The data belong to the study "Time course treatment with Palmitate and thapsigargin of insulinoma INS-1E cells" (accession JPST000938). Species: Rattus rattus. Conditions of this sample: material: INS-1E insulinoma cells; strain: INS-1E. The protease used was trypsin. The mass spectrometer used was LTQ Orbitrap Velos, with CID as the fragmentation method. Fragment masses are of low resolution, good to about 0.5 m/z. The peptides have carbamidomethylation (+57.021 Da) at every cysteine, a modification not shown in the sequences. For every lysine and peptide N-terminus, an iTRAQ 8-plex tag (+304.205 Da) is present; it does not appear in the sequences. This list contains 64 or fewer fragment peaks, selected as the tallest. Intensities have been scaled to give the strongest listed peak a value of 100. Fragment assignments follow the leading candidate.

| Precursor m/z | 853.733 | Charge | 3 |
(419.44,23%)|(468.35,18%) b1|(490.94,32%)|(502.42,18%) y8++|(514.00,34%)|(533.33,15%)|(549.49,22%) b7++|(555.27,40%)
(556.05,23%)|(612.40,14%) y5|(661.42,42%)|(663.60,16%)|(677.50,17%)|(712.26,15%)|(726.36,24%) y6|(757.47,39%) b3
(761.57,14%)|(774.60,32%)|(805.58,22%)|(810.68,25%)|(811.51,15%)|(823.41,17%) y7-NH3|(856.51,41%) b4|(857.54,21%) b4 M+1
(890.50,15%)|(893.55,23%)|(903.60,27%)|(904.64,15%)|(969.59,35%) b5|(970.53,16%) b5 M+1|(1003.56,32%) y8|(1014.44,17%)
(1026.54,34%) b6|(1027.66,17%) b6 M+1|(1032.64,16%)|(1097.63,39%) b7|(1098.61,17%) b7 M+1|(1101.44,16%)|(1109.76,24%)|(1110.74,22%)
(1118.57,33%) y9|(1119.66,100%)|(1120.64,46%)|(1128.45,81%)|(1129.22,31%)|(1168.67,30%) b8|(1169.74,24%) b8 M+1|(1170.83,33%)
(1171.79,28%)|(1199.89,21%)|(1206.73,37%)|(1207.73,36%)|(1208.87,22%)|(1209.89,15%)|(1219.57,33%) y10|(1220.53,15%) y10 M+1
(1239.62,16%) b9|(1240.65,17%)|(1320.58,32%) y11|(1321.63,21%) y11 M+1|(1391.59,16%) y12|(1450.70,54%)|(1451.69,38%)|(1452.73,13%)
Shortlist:
* YCEVLGAAATTDYNNNHEGR | 0.99
Elemental formula: C100[13C]7H163N32[15N]O38S
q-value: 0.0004
Precursor neutral mass: 2558.177 Da
Residues the ladder does not order: C2-E3, Y13-N14, N16-R20